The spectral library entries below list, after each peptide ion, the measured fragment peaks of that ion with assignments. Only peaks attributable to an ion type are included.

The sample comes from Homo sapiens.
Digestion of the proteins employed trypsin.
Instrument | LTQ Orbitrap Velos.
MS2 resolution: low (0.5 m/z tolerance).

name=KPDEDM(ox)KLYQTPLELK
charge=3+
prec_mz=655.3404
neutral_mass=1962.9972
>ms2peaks
[260.25, 28] y2
[323.33, 9] b3-18
[389.37, 16] y3
[478.51, 22] b8-18^2
[487.50, 32] b8^2
[585.35, 55] b5
[599.53, 52] y5
[690.72, 62] y11^2
[700.62, 56] y6
[748.25, 22] y12^2
[811.65, 34] y7-17
[812.82, 47] y13^2
[828.67, 31] y7
[853.39, 100] b14^2
[909.85, 27] b15^2 or y15-18^2
[918.84, 94] y15^2
[973.67, 16] b8
[991.73, 65] y8
[992.71, 34] y8 isotope
[1104.80, 19] y9
[1247.77, 3] b10-17
Match confidence: near certain, 99%

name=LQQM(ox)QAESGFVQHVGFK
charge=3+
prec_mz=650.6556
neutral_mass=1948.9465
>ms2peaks
[242.20, 11] b2
[276.24, 7] y2-18
[351.37, 12] y3
[407.66, 11] y7^2
[450.41, 14] y4
[553.48, 35] y10^2
[612.99, 32] y16^3
[715.42, 29] y6
[717.53, 19] y13^2
[791.18, 47] y14^2
[814.41, 45] y7
[815.37, 17] y7 isotope
[855.35, 100] y15^2
[1105.73, 9] y10
[1106.74, 5] y10 isotope
[1234.73, 2] y11
Match confidence: near certain, 99%